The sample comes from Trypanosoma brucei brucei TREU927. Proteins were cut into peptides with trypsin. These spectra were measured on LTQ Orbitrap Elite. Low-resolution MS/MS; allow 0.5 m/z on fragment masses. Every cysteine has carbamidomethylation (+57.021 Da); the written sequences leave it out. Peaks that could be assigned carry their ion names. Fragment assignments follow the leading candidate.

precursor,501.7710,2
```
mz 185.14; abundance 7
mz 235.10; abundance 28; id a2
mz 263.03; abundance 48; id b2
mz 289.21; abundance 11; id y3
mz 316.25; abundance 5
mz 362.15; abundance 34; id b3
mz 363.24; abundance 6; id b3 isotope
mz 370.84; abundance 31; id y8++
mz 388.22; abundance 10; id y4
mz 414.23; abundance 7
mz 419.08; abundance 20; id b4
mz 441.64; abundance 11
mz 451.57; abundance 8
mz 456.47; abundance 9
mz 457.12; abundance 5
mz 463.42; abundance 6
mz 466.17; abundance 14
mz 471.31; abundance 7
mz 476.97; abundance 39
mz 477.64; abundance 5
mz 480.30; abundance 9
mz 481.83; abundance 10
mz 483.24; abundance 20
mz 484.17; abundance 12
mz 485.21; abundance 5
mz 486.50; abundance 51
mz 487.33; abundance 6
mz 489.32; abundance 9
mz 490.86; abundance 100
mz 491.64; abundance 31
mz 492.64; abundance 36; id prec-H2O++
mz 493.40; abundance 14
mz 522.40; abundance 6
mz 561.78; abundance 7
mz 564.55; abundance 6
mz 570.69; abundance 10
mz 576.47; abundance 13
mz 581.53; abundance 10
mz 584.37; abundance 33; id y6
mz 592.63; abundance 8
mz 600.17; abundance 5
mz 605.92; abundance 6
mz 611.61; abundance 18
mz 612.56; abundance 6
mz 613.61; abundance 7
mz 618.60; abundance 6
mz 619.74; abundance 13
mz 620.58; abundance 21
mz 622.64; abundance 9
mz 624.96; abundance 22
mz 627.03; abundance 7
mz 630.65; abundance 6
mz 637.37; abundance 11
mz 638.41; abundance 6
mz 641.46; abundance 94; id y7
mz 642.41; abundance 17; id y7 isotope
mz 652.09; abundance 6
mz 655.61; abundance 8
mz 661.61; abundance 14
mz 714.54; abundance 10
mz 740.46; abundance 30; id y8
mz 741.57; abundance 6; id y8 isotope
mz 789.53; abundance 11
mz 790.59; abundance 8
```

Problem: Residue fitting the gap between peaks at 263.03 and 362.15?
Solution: A gap of 99.12 fits valine (V), residue mass 99.07.

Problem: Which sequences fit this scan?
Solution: DFVGPVVGGR
Confidence: high, 99%